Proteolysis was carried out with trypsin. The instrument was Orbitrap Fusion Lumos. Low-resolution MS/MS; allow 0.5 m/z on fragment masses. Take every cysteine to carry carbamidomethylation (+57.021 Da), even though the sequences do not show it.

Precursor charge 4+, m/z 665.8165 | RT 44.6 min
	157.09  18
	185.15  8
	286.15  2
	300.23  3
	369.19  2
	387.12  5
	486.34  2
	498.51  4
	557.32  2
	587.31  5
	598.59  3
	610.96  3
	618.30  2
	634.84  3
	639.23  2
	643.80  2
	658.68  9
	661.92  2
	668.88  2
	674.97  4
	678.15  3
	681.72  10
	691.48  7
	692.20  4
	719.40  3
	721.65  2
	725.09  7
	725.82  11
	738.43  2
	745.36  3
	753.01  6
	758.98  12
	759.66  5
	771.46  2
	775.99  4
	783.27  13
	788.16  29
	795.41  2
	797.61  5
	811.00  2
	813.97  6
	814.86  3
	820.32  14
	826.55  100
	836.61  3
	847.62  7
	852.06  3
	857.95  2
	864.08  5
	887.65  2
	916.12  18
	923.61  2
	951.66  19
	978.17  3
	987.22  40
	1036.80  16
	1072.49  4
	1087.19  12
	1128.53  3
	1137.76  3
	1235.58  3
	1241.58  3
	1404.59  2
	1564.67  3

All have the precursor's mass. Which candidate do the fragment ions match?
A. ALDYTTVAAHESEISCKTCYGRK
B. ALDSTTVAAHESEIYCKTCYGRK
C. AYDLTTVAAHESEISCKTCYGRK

B; ALDSTTVAAHESEIYCKTCYGRK.

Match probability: 99%
Fragment assignments:
157.09	a2
185.15	b2
300.23	b3
387.12	b4
618.30	y9(2+)
634.84	y15(3+)
658.68	y16(3+)
674.97	y10(2+)
691.48	y17(3+)
758.98	y19(3+)
783.27	y12(2+)
788.16	y20(3+)
820.32	y21-H2O(3+)
847.62	y13(2+)
916.12	y14(2+)
951.66	y15(2+)
987.22	y16(2+)
1036.80	y17(2+)
1072.49	y8
1087.19	y18(2+)
1128.53	y19-H2O(2+)
1137.76	y19(2+)
1235.58	y9
1564.67	y12